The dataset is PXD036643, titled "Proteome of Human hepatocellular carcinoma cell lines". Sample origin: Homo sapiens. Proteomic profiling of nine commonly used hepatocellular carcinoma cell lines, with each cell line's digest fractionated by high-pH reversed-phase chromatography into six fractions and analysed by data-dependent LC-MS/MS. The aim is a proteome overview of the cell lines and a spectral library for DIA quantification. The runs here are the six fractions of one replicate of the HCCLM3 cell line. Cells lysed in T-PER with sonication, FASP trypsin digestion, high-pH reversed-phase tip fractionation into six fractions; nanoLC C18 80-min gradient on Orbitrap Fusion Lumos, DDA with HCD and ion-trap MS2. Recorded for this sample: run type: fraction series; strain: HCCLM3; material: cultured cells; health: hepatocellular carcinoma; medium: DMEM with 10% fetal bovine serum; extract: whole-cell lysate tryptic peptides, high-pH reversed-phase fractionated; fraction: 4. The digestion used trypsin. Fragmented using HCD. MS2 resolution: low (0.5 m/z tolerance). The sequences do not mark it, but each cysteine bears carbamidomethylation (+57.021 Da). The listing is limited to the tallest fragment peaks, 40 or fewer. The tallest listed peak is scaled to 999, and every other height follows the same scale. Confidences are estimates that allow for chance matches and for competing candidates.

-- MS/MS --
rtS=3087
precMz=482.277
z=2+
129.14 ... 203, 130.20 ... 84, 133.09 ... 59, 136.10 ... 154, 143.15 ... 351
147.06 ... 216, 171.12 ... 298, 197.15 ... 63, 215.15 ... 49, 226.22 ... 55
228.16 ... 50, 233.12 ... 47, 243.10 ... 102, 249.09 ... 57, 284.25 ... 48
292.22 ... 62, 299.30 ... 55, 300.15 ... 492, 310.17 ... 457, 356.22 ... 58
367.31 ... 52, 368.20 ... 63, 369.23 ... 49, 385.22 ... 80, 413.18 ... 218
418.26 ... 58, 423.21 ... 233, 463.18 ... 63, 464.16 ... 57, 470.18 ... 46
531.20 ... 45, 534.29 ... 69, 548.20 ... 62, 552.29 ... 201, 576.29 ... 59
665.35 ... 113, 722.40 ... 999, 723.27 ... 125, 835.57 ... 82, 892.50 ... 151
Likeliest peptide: AGIGLELYK - 99%
Modifications: none
Cleavages seen: 8 of 8
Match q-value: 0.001
Taxon: Homo sapiens
Measured neutral mass: 962.539 Da
Termini: one end was not made by the enzyme
Annotated peaks: 129.14 [b2+ or y1-H2O+] | 136.10 [imm Y] | 147.06 [y1+] | 292.22 [y2-H2O+] | 299.30 [b4+] | 310.17 [y2+] | 418.26 [y7++] | 423.21 [y3+] | 534.29 [y4-H2O+] | 552.29 [y4+] | 665.35 [y5+] | 722.40 [y6+] | 723.27 [y6+ iso1] | 835.57 [y7+] | 892.50 [y8+]